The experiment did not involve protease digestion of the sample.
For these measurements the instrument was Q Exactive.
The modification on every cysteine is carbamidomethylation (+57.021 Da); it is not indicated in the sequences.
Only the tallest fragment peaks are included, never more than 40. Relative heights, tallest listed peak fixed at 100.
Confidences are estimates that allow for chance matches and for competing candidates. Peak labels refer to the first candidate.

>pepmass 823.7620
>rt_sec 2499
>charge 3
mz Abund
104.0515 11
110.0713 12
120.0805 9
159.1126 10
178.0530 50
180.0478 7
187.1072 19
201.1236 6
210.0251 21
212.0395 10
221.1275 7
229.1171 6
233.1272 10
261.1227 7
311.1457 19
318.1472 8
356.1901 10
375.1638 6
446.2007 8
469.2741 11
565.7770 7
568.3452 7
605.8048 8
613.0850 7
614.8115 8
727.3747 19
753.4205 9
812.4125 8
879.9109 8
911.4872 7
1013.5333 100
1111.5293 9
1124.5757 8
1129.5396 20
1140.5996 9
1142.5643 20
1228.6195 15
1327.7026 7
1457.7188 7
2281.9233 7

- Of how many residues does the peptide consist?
  Its length is 23 residues.

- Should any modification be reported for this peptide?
  None to report.

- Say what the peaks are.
  y3 +SIH = 356.1901, y4 +L = 469.2741, y5 +V = 568.3452, y7 +NA = 753.4205, y9 +PY = 1013.5333, y10 +E = 1142.5643, b2 +SV = 187.1072, b3 +M = 318.1472, b7 = 727.3747, b11 = 1129.5396, b12 +V = 1228.6195, b12^2 = 614.8115, b13 +V = 1327.7026, y10-H2O = 1124.5757, b11-H2O = 1111.5293, b12-H2O^2 = 605.8048, a2 = 159.1126, TV internal = 201.1236, VE internal = 229.1171, PY-CO internal = 233.1272, PY internal = 261.1227, PYN internal = 375.1638, PYNA internal = 446.2007, Imm-M = 104.0515, Imm-H = 110.0713

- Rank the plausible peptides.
  SVMPSPKVSDTVVEPYNAVLSIH
P(correct): 99%